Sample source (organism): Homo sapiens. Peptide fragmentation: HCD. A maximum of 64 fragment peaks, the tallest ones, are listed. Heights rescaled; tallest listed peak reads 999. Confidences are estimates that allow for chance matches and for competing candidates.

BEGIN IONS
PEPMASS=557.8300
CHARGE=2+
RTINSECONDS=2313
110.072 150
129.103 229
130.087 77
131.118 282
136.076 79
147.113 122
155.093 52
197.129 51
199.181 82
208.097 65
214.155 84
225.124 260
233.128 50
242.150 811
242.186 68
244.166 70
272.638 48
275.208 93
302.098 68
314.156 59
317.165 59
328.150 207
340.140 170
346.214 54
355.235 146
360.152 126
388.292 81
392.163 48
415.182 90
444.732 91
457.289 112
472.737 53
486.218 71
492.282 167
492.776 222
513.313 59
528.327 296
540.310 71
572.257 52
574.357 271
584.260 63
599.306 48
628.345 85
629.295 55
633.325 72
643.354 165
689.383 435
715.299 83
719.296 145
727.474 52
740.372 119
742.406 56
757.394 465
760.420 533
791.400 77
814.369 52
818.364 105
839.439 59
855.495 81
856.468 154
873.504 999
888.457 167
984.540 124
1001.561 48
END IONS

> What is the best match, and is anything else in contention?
{"IQLAN(deam)GELKK": "99%"}

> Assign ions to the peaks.
y1 = 147.113; y2 = 275.208; y3 = 388.292; y5 = 574.357; y6 = 689.383; y7 = 760.420; y8 = 873.504; y9 = 1001.561; b2 = 242.150; b3 = 355.235; y1-H2O = 129.103; y1-NH3 = 130.087; y7-H2O = 742.406; y8-H2O = 855.495; y9-NH3 = 984.540; y9-H2O++ = 492.282; y9-NH3++ = 492.776; b2-NH3 = 225.124; a2 = 214.155; int LK = 242.186; int N(deam)GE = 302.098; int N(deam)GEL = 415.182